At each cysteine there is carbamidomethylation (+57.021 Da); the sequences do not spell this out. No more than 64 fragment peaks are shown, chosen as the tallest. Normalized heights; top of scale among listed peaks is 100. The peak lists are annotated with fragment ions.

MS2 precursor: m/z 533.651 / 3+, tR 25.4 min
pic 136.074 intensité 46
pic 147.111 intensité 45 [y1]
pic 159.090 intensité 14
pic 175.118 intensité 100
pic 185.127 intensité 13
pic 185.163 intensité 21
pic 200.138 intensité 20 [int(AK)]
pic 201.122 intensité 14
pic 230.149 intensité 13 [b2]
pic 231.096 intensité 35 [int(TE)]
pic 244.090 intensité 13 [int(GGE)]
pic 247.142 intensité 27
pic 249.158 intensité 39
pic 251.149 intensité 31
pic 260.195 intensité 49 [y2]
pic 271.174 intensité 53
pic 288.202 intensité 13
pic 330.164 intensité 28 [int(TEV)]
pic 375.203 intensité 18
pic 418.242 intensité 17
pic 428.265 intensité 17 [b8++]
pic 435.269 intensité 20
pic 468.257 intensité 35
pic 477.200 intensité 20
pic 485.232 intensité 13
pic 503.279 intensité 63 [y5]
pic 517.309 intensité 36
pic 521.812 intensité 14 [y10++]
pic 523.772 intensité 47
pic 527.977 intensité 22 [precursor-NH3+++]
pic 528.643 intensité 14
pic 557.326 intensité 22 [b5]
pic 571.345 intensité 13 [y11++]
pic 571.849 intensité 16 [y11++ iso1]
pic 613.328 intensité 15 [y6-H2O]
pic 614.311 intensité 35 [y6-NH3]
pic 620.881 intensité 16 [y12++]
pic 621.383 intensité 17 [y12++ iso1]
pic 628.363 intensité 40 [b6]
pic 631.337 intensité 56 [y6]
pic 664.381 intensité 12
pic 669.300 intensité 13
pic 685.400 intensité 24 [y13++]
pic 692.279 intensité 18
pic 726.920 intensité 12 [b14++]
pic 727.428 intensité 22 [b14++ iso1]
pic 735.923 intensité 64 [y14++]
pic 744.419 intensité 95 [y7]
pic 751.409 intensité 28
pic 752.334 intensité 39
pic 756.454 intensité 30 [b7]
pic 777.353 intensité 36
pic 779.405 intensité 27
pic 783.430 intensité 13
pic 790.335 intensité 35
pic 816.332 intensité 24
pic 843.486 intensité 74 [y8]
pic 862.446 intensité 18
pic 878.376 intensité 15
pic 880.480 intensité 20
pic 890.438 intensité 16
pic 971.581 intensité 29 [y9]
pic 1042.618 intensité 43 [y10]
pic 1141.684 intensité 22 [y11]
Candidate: KTEVVAKVIQGGELK
Match confidence: 99%
Alternatives: none
Modifications: none
Monoisotopic mass: 1597.9403 Da
Cleavages seen: 12 of 14
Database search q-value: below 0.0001
Source protein: Pyruvate kinase (Fjoh_1141, A5FKV1)
Precursor neutral mass: 1597.931 Da

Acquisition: Sampled organism(s): Flavobacterium johnsoniae UW101. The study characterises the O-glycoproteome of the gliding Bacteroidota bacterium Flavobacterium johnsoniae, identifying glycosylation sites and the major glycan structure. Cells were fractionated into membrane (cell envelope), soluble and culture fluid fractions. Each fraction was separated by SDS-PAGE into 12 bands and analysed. Sample details: strain: UW101; material: soluble fraction; extract: SDS-PAGE gel bands, trypsin digest. Cleavage enzyme: trypsin. Spectrometer: Orbitrap Fusion Lumos.